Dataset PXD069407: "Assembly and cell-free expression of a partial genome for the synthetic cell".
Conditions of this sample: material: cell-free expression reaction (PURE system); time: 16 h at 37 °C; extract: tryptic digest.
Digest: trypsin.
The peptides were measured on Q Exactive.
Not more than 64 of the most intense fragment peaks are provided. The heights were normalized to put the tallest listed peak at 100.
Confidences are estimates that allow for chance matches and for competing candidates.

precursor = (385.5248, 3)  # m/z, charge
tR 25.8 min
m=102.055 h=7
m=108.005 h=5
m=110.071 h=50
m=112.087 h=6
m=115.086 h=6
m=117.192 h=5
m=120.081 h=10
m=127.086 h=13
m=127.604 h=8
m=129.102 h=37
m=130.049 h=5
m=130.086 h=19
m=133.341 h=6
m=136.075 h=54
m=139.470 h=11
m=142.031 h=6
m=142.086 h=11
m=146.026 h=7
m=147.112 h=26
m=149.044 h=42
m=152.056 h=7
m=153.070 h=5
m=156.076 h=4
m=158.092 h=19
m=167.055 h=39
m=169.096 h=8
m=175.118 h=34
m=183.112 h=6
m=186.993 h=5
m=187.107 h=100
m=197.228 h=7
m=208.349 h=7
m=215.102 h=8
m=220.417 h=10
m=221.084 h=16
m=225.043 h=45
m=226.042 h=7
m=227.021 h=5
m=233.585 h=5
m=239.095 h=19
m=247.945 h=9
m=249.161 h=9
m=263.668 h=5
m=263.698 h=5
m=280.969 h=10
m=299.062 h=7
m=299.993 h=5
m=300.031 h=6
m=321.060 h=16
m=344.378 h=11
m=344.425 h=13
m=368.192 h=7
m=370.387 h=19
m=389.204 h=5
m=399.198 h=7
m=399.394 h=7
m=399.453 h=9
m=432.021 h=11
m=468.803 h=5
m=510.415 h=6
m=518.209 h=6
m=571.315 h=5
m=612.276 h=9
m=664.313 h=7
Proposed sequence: DVYLHQHDK [more likely than not, 70%]
Precursor neutral mass: 1153.553 Da
Annotated peaks:
110.071,H immonium
129.102,y1-H2O+
130.086,y1-NH3+
136.075,Y immonium
147.112,y1+
187.107,a2+
215.102,b2+
389.204,y6++
399.198,y3+
518.209,HQHD internal
664.313,y5+